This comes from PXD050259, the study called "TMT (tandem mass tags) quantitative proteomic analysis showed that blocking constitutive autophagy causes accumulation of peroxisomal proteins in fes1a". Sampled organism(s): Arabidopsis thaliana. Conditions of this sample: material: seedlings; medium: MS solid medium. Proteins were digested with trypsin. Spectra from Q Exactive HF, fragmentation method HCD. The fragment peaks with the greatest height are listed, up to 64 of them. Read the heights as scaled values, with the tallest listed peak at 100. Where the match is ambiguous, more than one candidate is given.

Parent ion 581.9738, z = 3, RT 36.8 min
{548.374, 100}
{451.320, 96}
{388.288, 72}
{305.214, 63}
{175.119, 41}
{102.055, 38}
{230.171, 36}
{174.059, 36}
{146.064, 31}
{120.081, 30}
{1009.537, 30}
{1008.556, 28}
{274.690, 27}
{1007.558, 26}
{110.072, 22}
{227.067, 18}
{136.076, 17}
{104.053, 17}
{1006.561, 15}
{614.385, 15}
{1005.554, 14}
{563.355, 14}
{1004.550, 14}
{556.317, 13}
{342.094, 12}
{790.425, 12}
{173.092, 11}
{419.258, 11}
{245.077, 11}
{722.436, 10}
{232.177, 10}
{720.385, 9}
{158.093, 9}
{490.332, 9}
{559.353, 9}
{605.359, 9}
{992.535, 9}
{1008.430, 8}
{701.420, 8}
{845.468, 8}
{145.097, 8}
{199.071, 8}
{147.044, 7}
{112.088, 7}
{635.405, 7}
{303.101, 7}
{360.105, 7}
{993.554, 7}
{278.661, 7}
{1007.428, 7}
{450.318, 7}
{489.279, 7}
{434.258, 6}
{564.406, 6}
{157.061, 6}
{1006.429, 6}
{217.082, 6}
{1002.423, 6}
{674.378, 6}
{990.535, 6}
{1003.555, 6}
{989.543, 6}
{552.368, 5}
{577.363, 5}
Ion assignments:
* 451.320 = y1
* 548.374 = y2
* 274.690 = y2 2+
* 635.405 = y3
* 722.436 = y4
* 174.059 = b1
* 303.101 = b2
* 146.064 = a1
* 342.094 = internal-EDD-H2O
* 360.105 = internal-EDD
* 559.353 = internal-GK(tmtpro)S-H2O
* 577.363 = internal-GK(tmtpro)S
* 605.359 = internal-DGK(tmtpro)
* 720.385 = internal-DDGK(tmtpro)
* 102.055 = Imm-E
* 104.053 = Imm-M
* 305.214 = whole tag
Leading candidate: (ac)-MEDDGK(tmtpro)SSPK(tmtpro) (confident, 99%)
Chemical formula: C61[13C]14H124N14[15N]4O26S | Precursor error: -0.6 ppm | Intensity explained: 43% | Bond coverage: 6 of 9 | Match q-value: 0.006 | Observed mass: 1742.900 Da